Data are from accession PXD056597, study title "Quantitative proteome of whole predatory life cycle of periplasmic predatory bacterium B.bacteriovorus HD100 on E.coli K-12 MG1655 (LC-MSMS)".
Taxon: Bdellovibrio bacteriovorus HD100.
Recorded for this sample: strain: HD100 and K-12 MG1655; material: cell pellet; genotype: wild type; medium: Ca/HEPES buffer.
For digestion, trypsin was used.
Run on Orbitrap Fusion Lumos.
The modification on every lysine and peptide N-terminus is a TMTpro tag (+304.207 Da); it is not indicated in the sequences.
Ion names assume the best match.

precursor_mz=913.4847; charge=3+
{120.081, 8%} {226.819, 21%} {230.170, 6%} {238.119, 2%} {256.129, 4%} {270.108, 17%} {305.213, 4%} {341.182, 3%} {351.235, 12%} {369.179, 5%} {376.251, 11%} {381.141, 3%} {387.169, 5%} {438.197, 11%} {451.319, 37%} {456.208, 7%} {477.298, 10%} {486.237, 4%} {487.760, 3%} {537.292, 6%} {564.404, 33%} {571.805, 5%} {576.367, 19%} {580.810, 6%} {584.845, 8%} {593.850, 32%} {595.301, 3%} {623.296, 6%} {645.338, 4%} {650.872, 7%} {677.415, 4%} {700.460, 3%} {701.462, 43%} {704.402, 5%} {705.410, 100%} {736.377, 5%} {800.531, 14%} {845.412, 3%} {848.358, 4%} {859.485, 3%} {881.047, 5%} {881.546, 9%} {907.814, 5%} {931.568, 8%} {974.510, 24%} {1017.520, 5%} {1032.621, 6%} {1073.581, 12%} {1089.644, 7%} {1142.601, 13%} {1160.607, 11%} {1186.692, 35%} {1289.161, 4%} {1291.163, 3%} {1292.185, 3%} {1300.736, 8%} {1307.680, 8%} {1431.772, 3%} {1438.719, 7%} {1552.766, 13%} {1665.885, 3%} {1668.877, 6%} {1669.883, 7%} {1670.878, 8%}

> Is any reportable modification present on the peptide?
Modifications to report: none.

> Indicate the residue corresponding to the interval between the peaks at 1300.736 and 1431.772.
The step is 131.036; methionine (M) has residue mass 131.040 and matches it.

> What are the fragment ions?
120.081: F immonium
238.119: internal-PGT-H2O
256.129: internal-PGT
270.108: internal-PGD
305.213: tag ion
351.235: y3^2
369.179: internal-PGDV
376.251: b1
387.169: internal-PGTM
451.319: y1
456.208: internal-PGDVS
477.298: b2
486.237: internal-PGTMV
564.404: y2
576.367: b3
584.845: y8-H2O^2
593.850: y8^2
623.296: internal-PGTMVH
650.872: y9^2
677.415: a4
701.462: y3
705.410: b4
800.531: y4
859.485: b6
907.814: precursor-NH3^3
931.568: y5
974.510: b7
1017.520: y16^2
1032.621: y6
1073.581: b8
1089.644: y7
1142.601: b9-H2O
1160.607: b9
1186.692: y8
1300.736: y9
1307.680: b10
1431.772: y10
1438.719: b11
1552.766: b12
1665.885: y12

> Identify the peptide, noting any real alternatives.
ATVEPGDVSFMNPGTMVHLK, probability 0.99

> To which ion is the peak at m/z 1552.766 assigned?
mz=1552.766; ion=b12; description=the first 12 residues (ATVEPGDVSFMN), charge 1+

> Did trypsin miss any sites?
The peptide contains none.

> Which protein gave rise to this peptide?
Transporter (Bd3770, Q6MGZ4), residues 44 to 63.